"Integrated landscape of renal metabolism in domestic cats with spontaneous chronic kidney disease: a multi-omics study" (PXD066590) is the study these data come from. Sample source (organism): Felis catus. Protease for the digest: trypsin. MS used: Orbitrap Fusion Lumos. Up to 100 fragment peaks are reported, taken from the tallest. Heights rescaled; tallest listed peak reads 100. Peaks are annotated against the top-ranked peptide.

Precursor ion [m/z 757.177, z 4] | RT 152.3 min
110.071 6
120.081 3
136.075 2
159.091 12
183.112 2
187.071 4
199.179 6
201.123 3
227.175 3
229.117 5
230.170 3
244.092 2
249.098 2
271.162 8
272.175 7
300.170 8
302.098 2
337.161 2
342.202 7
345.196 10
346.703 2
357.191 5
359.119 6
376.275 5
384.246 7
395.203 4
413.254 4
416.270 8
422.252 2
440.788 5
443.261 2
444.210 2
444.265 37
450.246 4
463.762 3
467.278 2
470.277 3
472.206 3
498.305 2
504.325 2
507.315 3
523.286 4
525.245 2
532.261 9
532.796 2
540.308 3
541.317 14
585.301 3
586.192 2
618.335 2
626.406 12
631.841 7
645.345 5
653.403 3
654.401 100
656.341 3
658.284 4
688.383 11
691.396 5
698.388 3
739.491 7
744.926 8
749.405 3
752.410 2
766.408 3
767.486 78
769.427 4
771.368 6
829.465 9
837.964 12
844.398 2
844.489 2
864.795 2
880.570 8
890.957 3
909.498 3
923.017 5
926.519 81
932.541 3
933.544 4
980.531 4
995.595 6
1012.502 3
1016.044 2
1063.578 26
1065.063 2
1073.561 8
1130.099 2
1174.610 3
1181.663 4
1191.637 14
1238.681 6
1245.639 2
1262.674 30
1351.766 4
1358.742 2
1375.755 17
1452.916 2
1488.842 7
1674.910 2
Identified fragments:
| m/z | ion |
|---|---|
| 395.203 | y3 +GYR |
| 532.261 | y4 +H |
| 645.345 | y5 +I |
| 829.465 | y7 +AL |
| 926.519 | y8 +P |
| 463.762 | y8 2+ |
| 1063.578 | y9 +H |
| 1191.637 | y10 +Q |
| 1262.674 | y11 +A |
| 631.841 | y11 2+ |
| 1375.755 | y12 +I |
| 688.383 | y12 2+ |
| 1488.842 | y13 +L |
| 744.926 | y13 2+ |
| 1674.910 | y14 +W |
| 837.964 | y14 2+ |
| 923.017 | y16 2+ +GL |
| 980.531 | y17 2+ +D |
| 1016.044 | y18 2+ +A |
| 1073.561 | y19 2+ +D |
| 1130.099 | y20 2+ +I |
| 345.196 | b1 +[TMT6plex]-D |
| 444.265 | b2 +V |
| 541.317 | b3 +P |
| 654.401 | b4 +I |
| 767.486 | b5 +I |
| 880.570 | b6 +I |
| 995.595 | b7 +D |
| 1181.663 | b9 +AD |
| 1238.681 | b10 +G |
| 1351.766 | b11 +L |
| 909.498 | y8-NH3 |
| 1174.610 | y10-NH3 |
| 1245.639 | y11-NH3 |
| 1358.742 | y12-NH3 |
| 416.270 | a2 |
| 626.406 | a4 |
| 739.491 | a5 |
| 187.071 | DA internal |
| 199.179 | II-CO internal |
| 201.123 | ID-CO internal |
| 227.175 | II internal |
| 229.117 | ID internal |
| 244.092 | ADG internal |
| 272.175 | LW-CO internal |
| 300.170 | LW internal |
| 302.098 | DAD internal |
| 337.161 | AQH internal |
| 342.202 | IID internal |
| 357.191 | GLW internal |
| 359.119 | DADG internal |
| 413.254 | LWL internal |
| 450.246 | IAQH internal |
| 470.277 | GLWL internal |
| 110.071 | immonium H |
| 136.075 | immonium Y |
| 159.091 | immonium W |
| 230.170 | whole tag |
Interpretation: [TMT6plex]-DVPIIIDADGLWLIAQHPALIHGYR
Confidence: secure, 99%
Close rivals: none found
Monoisotopic mass: 3024.6752 Da
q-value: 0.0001
Protein: ATP-dependent (S)-NAD(P)H-hydrate dehydratase (CARKD, A0ABI7WHA6)
Residues the ladder does not order: A19-L20, G23-R25